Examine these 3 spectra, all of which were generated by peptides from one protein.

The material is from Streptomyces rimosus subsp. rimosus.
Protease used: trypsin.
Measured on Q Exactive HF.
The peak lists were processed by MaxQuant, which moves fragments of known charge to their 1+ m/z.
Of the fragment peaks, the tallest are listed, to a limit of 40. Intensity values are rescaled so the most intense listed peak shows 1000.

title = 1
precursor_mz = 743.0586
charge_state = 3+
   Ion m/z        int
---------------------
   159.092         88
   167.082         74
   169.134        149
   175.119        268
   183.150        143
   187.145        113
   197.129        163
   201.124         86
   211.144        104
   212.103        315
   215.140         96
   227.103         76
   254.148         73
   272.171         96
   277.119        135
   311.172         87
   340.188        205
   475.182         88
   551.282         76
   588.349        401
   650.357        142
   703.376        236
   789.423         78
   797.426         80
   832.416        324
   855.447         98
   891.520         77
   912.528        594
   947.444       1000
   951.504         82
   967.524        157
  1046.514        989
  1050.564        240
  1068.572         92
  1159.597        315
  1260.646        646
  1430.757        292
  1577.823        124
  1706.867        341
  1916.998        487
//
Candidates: {"VPNPLEFGITIVDEDGKVER": "99%"}
Matched peaks: y1 = 175.119 | y5 = 588.349 | y6 = 703.376 | y7 = 832.416 | y8 = 947.444 | y9 = 1046.514 | y10 = 1159.597 | y11 = 1260.646 | y13 = 1430.757 | y14 = 1577.823 | y15 = 1706.867 | y17 = 1916.998 | b2 = 197.129 | b3 = 311.172 | b6 = 650.357 | b7 = 797.426 | b9 = 967.524 | b10 = 1068.572 | b10-18 = 1050.564 | a2 = 169.134 | int. PL-28 = 183.150 | int. IT-28 = 187.145 | int. PL = 211.144 | int. PN = 212.103 | int. IT = 215.140 | int. EF = 277.119 | int. PLE = 340.188 | int. PNPLE = 551.282

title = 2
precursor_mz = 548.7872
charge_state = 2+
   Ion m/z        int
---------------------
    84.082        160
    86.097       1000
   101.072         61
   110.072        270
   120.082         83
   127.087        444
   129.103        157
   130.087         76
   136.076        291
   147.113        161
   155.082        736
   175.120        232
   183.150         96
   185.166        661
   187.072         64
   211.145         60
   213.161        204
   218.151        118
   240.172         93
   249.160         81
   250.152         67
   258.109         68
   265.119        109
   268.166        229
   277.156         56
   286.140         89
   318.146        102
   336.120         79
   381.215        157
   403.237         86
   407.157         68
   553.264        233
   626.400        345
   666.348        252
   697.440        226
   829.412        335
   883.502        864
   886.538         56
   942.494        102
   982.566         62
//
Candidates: {"GPLYIGDYAK": "99%"}
Matched peaks: y1 = 147.113 | y2 = 218.151 | y3 = 381.215 | y5 = 553.264 | y6 = 666.348 | y7 = 829.412 | y8 = 942.494 | b2 = 155.082 | b3 = 268.166 | y1-18 = 129.103 | y1-17 = 130.087 | a2 = 127.087 | a3 = 240.172 | int. PL-28 = 183.150 | int. PL = 211.145 | int. LY-28 = 249.160 | int. LY = 277.156 | int. IGD = 286.140 | int. GDY = 336.120 | int. GDYA = 407.157 | immonium K-17 = 84.082 | immonium L/I = 86.097 | immonium Y = 136.076

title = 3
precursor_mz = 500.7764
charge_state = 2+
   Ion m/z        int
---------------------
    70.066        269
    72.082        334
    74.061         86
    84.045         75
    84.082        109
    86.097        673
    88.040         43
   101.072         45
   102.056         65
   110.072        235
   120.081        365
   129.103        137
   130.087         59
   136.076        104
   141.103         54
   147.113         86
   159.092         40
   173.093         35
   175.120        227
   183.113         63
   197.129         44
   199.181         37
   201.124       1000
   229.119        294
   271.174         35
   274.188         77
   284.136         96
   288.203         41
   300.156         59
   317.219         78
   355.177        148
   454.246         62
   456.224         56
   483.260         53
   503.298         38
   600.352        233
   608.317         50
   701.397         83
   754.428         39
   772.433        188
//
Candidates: {"DLATPWAVK": "99%"}
Matched peaks: y1 = 147.113 | y3 = 317.219 | y4 = 503.298 | y5 = 600.352 | y6 = 701.397 | y7 = 772.433 | b2 = 229.119 | b3 = 300.156 | y1-18 = 129.103 | y1-17 = 130.087 | y7-18 = 754.428 | a1 = 88.040 | a2 = 201.124 | int. AT = 173.093 | int. PWA = 355.177 | int. PWAV = 454.246 | int. ATPW = 456.224 | immonium P = 70.066 | immonium V = 72.082 | immonium T = 74.061 | immonium K-17 = 84.082 | immonium L/I = 86.097 | immonium W = 159.092

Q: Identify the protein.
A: D-glycero-alpha-D-manno-heptose 1-phosphate guanylyltransferase (hddC2, A0ABY3ZGF4).

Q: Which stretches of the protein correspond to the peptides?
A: VPNPLEFGITIVDEDGKVER (135-154), GPLYIGDYAK (266-275), DLATPWAVK (752-760).

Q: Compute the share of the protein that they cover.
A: Coverage by residue: 39 of 831 (5%).